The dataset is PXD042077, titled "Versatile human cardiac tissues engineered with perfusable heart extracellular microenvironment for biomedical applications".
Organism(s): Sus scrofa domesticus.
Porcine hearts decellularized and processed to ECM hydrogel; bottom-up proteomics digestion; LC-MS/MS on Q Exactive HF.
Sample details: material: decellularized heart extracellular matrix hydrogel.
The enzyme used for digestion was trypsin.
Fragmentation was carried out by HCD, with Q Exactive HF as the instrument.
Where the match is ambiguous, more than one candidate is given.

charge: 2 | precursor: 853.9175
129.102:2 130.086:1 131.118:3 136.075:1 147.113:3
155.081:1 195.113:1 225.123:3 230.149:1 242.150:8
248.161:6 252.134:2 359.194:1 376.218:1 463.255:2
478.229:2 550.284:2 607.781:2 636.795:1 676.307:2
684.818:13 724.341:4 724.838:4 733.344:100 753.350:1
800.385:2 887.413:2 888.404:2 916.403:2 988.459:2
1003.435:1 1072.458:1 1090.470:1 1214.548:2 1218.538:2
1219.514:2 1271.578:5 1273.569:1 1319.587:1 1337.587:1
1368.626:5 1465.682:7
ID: LQPPGPETSSYSSQTK, 99%
Mass error: +2.7 ppm
Matched intensity: 90%
Bond coverage: 12 of 15
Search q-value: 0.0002
Fragment assignments: 129.102 [y1-H2O], 130.086 [y1-NH3], 136.075 [immonium Y], 147.113 [y1], 155.081 [internal PG], 195.113 [internal PP], 225.123 [b2-NH3], 230.149 [y2-H2O], 242.150 [b2], 248.161 [y2], 252.134 [internal PPG], 359.194 [y3-NH3], 376.218 [y3], 463.255 [y4], 478.229 [internal PPGPE], 550.284 [y5], 607.781 [y11++], 676.307 [y13-NH3++], 684.818 [y13++], 724.341 [y14-H2O++], 724.838 [y14-NH3++], 733.344 [y14++], 800.385 [y7], 887.413 [y8], 988.459 [y9], 1214.548 [y11], 1271.578 [y12], 1368.626 [y13], 1465.682 [y14]